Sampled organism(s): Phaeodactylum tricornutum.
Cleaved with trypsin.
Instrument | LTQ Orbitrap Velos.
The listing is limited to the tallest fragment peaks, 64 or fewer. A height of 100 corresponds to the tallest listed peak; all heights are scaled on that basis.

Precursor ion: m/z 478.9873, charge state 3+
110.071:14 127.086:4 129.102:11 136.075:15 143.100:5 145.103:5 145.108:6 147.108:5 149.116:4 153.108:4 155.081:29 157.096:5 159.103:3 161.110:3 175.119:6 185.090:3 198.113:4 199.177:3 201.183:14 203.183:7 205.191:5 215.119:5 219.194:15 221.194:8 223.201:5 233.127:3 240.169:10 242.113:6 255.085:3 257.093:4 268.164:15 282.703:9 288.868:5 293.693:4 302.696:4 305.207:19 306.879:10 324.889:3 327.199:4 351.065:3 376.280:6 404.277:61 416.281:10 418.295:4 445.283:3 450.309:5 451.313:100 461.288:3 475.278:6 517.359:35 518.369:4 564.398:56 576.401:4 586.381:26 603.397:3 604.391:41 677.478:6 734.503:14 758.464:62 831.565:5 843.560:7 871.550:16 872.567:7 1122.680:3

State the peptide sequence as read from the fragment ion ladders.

At charge 3+, a precursor m/z of 478.9873 gives a neutral mass of 1433.940 Da.

From a start of water plus a proton (19.018), the y ions read from the C-terminal end:
y1 451.313: +432.295 = K(+304.21)
y2 564.398: +113.085 = L/I
y3 677.478: +113.080 = L/I
y4 734.503: +57.025 = G
y5 831.565: +97.062 = P
Final y -> MH+: 603.38 = a gap consistent with L/I + W, after taking off the terminal +304.21

For the b series, read from the N-terminus and start from a proton (1.007):
b1 404.277: +403.270 = V with the terminal +304.21
b2 517.359: +113.082 = L/I
b3 604.391: +87.032 = S
b5 758.464: +154.073 = a gap consistent with G + P
b6 871.550: +113.086 = L/I
Gap from the last b ion to MH+ - H2O: 545.39 = a gap consistent with K(+304.21) + L/I

The spectrum is assigned to [+304.2054]-VLSPGIIK[+304.2054], calculated mass 1433.943 Da. The masses do not tell L from I, so that choice is not read from the ladders.

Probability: 0.99
Peak assignments:
y(1)+	451.313
b(5)+	758.464
b(1)+	404.277
y(2)+	564.398
b(3)+	604.391
b(2)+	517.359
internal PG	155.081
b(3)-H2O+	586.381
b(6)+	871.550
internal PGI	268.164
y(4)+	734.503
y(5)++	416.281
y(2)++	282.703
a(1)+	376.280
internal SPG	242.113
y(3)+	677.478
y(5)+	831.565
internal SP-CO	157.096
internal PG-CO	127.086
a(3)+	576.401
internal SP	185.090